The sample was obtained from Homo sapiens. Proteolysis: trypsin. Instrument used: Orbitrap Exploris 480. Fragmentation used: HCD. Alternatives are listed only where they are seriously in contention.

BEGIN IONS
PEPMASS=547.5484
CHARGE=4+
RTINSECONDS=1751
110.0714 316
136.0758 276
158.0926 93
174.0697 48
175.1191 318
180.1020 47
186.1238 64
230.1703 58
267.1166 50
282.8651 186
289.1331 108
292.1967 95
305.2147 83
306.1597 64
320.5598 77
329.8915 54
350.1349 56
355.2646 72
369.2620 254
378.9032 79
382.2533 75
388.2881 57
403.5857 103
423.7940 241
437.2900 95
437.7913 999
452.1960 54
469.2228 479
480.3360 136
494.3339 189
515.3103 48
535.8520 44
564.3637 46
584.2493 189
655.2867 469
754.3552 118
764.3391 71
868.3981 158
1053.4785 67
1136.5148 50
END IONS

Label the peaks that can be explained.
y1 +R 175.1191, y2 +M 306.1597, y3 +Y 469.2228, y4 +D 584.2493, y5 +A 655.2867, y6 +V 754.3552, y7 +N 868.3981, y9 +GQ 1053.4785, b1^2 +[TMTpro]-K[TMTpro] 369.2620, b2^2 +H 437.7913, b2^3 292.1967, b3^2 +I 494.3339, b3^3 329.8915, b4^3 +M[Oxidation] 378.9032, y1-NH3 158.0926, y2-NH3 289.1331, y3-NH3 452.1960, y10-CH4SO 1136.5148, internal ADY 350.1349, imm. H 110.0714, imm. Y 136.0758, intact tag 305.2147

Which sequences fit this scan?
[TMTpro]-K[TMTpro]HIM[Oxidation]GQNVADYMR (confident, 99%)

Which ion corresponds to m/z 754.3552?
That peak, m/z 754.3552, is y6: the last 6 residues (VADYMR), charge 1+.

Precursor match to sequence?
By calculation the m/z is 547.5469, which means an error of +2.7 ppm.

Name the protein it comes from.
Large ribosomal subunit protein uL18 (RPL5, P46777), residues 197 to 209.